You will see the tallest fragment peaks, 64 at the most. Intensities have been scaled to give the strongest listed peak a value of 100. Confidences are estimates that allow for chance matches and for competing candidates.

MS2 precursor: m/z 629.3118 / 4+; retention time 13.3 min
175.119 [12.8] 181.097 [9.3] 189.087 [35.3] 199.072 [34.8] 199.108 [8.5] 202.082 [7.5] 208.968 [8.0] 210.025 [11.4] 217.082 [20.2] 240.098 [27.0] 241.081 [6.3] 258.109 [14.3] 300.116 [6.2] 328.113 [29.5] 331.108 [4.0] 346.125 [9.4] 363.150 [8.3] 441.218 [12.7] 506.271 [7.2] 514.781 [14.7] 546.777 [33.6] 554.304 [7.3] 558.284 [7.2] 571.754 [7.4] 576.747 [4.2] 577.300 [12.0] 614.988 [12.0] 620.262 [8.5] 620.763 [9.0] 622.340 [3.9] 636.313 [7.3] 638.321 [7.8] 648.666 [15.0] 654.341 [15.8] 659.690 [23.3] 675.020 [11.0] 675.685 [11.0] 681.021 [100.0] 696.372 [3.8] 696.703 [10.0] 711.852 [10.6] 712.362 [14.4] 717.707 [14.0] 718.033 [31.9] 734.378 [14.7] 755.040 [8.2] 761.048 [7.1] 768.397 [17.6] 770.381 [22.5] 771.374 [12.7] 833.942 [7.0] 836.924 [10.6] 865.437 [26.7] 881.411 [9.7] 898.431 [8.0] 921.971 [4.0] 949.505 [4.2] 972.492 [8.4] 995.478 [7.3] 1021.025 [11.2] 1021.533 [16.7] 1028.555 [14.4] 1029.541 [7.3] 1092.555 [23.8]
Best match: DTEQPTLGHLDSKPSSK[Carbamidomethyl]SNM[Oxidation]IR [likely]
Measured neutral mass: 2513.218 Da
Matched peaks: y18^3 at 681.02, a2 at 189.09, b2-18 at 199.07, b10^2 at 546.78, b3-18 at 328.11, internal EQ-18 at 240.10, y15^2 at 865.44, y9 at 1092.56, b2 at 217.08, y13^2 at 768.40, y18^2 13C at 1021.53, y11^2 at 654.34, y17^3 at 648.67, y9-64 at 1028.56, internal EQ at 258.11, y1 at 175.12, y15^3 at 577.30, y16^3 at 614.99, y18^2 at 1021.03, y14^2 at 836.92, b13^2 at 711.85, b3 at 346.13, internal PT-18 at 181.10, internal PT at 199.11, y17^2 at 972.49, internal SN at 202.08, y5 at 636.31, y8 at 995.48, internal PTLGH at 506.27, y14^3 at 558.28, y16^2 at 921.97, y11-64^2 at 622.34

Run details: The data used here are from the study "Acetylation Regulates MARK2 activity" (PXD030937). Origin (species): Homo sapiens. Conditions of this sample: strain: 293A; material: immunopurified MARK2 gel band from transfected cells; genotype: MARK2-K82R (kinase inactive) overexpression. Protein cleavage by trypsin. Run on Q Exactive HF, fragmented with HCD.